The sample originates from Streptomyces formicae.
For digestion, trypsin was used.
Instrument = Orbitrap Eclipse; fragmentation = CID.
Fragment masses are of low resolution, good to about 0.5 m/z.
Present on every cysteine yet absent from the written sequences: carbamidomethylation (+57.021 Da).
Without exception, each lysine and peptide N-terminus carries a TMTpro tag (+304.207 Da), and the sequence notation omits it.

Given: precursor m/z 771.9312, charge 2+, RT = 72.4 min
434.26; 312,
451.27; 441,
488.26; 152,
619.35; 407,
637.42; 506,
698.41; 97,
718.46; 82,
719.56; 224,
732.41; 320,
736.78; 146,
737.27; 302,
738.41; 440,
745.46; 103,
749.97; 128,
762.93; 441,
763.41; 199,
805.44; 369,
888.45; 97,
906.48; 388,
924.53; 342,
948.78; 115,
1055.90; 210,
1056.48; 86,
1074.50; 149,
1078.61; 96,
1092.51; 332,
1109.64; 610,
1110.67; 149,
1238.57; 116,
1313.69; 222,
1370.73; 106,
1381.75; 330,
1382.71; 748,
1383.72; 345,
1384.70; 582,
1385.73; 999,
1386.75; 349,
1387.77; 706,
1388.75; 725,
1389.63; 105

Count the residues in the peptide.
The peptide has 7 residues.

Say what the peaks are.
451.27: y1, 637.42: y2, 738.41: y3, 924.53: y4, 1109.64: y6, 434.26: b1, 619.35: b3, 805.44: b4, 906.48: b5, 1092.51: b6, 888.45: b5-H2O, 1074.50: b6-H2O, 762.93: precursor-H2O++, 1110.67: y6 isotope

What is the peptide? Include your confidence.
EGQWTWK [very high]

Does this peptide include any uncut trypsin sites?
None were missed.